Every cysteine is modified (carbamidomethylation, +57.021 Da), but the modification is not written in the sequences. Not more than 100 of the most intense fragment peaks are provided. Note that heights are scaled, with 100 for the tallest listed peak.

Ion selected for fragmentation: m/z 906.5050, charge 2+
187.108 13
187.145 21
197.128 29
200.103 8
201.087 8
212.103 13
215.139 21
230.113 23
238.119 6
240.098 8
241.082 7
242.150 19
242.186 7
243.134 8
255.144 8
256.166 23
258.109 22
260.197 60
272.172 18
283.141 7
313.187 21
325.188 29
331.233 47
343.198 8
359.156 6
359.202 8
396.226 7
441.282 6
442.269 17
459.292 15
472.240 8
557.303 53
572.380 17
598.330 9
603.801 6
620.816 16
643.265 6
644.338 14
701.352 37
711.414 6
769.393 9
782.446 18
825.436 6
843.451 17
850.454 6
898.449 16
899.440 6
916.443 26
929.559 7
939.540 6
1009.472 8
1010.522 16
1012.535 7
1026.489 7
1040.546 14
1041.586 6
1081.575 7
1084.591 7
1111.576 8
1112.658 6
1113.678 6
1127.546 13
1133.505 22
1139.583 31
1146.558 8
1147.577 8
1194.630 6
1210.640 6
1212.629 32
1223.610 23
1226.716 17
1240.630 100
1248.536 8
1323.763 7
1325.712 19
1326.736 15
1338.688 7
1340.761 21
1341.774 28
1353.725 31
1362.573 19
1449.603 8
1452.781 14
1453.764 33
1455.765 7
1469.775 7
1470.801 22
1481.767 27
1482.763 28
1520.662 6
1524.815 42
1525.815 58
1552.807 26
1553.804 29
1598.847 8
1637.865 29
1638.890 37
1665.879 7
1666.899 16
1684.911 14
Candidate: LTQENNALRAEIQALK (confidence 99%)
PTMs: none
Elemental formula: C77H134N24O26
Calculated mass: 1810.9901 Da
Precursor mass error: +2.9 ppm
Explained intensity: 49%
Backbone bonds with an ion: 11 of 15
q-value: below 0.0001
Neutral mass: 1810.995 Da
Order taken from the database: L1-T2, N6-R9
Interpreted peaks:
ion	m/z
a2	187.145
b2-18	197.128
b2	215.139
y2-18	242.186
y2	260.197
internal IQA	313.187
b3-18	325.188
y3	331.233
b3	343.198
internal TQE	359.156
y4-18	441.282
y4-17	442.269
y4	459.292
b4	472.240
y5	572.380
b11^2+	620.816
b9	1040.546
b10	1111.576
a11	1212.629
b11-17	1223.610
y11	1226.716
b11	1240.630
y12	1340.761
y12 isotope	1341.774
y13-17	1452.781
a13	1453.764
b13	1481.767
b13 isotope	1482.763
a14	1524.815
a14 isotope	1525.815
b14	1552.807
b14 isotope	1553.804
b15	1665.879

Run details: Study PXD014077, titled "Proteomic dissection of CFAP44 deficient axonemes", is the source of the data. The sample derives from Leishmania mexicana MHOM/GT/2001/U1103. Conditions of this sample: strain: MHOM/GT/2001/U1103 Cas9 T7; material: flagellar skeletons (axonemes) of promastigotes; genotype: parental (Cas9 T7); extract: detergent- and salt-insoluble flagellar skeleton fraction. The protease used was trypsin. How were the spectra acquired? On Q Exactive, using HCD.